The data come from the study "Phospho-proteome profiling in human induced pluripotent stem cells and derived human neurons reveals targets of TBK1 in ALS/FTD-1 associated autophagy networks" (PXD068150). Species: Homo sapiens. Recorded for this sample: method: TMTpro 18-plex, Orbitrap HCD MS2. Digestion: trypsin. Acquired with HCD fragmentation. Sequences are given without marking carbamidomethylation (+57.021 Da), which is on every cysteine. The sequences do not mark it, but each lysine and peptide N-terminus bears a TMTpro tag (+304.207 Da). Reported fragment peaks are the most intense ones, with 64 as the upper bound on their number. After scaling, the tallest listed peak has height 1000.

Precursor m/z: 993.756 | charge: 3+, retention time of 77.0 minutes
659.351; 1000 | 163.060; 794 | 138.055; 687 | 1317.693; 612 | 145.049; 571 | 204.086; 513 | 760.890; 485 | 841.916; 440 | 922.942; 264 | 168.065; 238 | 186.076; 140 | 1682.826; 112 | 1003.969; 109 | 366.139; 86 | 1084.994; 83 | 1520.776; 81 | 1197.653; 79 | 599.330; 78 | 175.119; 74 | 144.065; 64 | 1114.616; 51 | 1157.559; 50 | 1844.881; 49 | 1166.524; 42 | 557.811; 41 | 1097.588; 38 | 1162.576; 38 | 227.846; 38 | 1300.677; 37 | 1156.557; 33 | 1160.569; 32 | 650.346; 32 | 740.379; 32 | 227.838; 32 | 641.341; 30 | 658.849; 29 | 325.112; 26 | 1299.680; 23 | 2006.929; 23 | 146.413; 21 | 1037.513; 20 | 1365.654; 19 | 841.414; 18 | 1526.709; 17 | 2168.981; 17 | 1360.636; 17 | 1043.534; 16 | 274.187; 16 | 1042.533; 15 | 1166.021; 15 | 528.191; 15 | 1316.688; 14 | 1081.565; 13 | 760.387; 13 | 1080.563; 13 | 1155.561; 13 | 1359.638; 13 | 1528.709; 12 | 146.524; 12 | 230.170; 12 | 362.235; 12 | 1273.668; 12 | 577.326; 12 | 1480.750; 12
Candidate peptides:
- GTN[Glycan:HexNAc2Hex9]YTVR (0.90)
Protein: Laminin subunit beta-1 (LAMB1, P07942)
Position in protein: 675-681
Peak assignments: 138.055 (oxonium HexNAc fragment), 144.065 (oxonium HexNAc fragment), 168.065 (oxonium HexNAc-2H2O), 175.119 (y(1)), 186.076 (oxonium HexNAc-H2O), 204.086 (oxonium HexNAc), 274.187 (y(2)), 362.235 (b(1)), 366.139 (oxonium HexHexNAc), 528.191 (oxonium Hex2HexNAc), 557.811 (Y0++), 577.326 (b(3)), 659.351 (Y1++), 760.890 (Y2++), 841.916 (Y3++), 922.942 (Y4++), 1003.969 (Y5++), 1114.616 (Y0), 1317.693 (Y1), 1520.776 (Y2), 1682.826 (Y3), 1844.881 (Y4), 2006.929 (Y5)